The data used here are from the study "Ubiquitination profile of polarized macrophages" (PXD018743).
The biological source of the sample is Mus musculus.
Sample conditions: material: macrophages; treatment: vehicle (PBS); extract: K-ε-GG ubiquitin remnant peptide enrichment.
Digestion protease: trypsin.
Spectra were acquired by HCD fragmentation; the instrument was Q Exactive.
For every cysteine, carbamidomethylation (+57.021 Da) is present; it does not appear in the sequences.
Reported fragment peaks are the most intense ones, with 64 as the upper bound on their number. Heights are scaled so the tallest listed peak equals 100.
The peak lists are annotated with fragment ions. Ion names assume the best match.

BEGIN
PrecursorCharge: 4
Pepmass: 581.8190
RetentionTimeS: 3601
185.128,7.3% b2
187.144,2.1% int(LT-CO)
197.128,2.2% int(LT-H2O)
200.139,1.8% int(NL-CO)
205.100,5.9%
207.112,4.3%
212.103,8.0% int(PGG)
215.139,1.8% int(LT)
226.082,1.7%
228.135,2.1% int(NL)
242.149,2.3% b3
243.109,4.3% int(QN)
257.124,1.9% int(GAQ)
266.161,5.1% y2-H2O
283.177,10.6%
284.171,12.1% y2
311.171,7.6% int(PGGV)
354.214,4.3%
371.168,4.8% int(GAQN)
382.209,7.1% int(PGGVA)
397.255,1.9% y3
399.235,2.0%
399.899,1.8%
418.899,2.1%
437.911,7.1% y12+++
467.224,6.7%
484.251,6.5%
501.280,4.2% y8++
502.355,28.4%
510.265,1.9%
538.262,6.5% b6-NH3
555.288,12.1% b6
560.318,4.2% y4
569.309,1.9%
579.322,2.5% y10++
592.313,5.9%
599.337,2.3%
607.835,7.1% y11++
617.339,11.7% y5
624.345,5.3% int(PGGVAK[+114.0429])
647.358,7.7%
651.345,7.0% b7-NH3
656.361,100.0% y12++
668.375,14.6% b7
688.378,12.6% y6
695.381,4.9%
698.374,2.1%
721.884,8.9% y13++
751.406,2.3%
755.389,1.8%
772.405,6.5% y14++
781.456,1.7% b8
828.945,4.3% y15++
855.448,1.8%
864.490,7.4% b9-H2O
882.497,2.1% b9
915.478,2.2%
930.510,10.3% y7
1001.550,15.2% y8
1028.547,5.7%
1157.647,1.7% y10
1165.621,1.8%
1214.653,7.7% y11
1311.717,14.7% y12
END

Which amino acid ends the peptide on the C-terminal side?
Lysine, written K.

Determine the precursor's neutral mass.
2323.247 Da [(m/z − 1.00728) × 4].

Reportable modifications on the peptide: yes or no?
Yes. Reportable: a diglycine remnant of ubiquitin on K16.

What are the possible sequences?
AIGAQNLLTMPGGVAK[+114.0429]AGYLHK (almost certain)

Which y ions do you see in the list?
y2, y3, y4, y5, y6, y7, y8, y10, y11, y12, y13, y14 and y15.